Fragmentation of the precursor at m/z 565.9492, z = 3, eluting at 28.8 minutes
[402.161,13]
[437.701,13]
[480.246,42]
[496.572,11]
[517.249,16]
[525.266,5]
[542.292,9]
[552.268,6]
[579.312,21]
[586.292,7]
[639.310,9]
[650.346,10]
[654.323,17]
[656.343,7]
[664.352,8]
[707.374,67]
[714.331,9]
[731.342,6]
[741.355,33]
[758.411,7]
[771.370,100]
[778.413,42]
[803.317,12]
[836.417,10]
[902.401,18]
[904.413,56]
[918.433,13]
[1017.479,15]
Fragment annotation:
771.370 b6
707.374 y7
778.413 y8
480.246 y4
579.312 y5
918.433 b7
650.346 y6
639.310 b5-NH3
542.292 b4
656.343 b5
525.266 b4-NH3
Rank 1: [Carbamidomethyl]-KLENNDFAGAVFEGK 30% / K[Carbamidomethyl]LENNDFAGAVFEGK 30% / KLE[Carbamidomethyl]NNDFAGAVFEGK 10%
Same sequence; the site is what is uncertain.

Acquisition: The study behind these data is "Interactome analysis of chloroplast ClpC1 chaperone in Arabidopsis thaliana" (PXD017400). Biological source: Arabidopsis thaliana. Sample conditions: material: rosette leaf, StrepTactin affinity eluate. Proteins were proteolysed with trypsin. Measurements were performed with Q Exactive as the instrument.